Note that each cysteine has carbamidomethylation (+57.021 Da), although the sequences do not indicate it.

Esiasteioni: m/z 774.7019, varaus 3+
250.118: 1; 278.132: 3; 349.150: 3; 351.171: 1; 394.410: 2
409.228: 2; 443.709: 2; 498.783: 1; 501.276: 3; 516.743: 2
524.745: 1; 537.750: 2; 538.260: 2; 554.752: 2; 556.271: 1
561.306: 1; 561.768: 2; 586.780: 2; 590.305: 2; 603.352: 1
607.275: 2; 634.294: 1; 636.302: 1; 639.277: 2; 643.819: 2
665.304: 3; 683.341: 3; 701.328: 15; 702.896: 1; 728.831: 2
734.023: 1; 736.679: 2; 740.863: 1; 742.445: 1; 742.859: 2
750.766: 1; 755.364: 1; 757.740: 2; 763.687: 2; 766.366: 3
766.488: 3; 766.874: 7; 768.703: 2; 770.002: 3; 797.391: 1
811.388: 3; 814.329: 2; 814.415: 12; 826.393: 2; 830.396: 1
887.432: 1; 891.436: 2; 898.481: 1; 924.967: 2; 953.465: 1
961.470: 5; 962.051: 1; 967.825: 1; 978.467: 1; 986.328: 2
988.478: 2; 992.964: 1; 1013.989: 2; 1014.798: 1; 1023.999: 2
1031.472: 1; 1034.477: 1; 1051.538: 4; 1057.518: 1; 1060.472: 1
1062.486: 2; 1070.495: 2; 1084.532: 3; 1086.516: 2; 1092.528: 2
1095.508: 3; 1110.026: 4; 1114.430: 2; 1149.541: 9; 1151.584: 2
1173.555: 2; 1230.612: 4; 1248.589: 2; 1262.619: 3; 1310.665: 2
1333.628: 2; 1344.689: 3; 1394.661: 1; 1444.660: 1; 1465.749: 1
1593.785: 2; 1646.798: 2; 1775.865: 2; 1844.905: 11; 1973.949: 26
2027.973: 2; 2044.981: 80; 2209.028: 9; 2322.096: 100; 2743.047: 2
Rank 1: NYAEAKDVFLGMFLYEYAR plus a sodium ion in place of a proton (+21.982 Da), site not determined
Certainty: fairly high
Organism: Homo sapiens
Ions assigned: 250.118: a2 | 349.150: b3 | 351.171: y5(2+) | 537.750: y8-H2O(2+) | 538.260: y4 | 607.275: b11-NH3(2+) | 701.328: y5 | 768.703: p-H2O(3+) | 797.391: y6-NH3 | 811.388: b14(2+) | 814.329: b7 | 814.415: y6 | 887.432: y14(2+) | 961.470: y7 | 978.467: y16-H2O(2+) | 1013.989: y17-H2O(2+) | 1060.472: b9 | 1092.528: y8 | 1095.508: y18-H2O(2+) | 1149.541: y9 | 1173.555: b10 | 1262.619: y10 | 1844.905: y15 | 1973.949: y16 | 2027.973: y17-NH3 | 2044.981: y17 | 2322.096: p

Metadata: Biological source: Homo sapiens. Digest: trypsin. Analysis was carried out on maXis.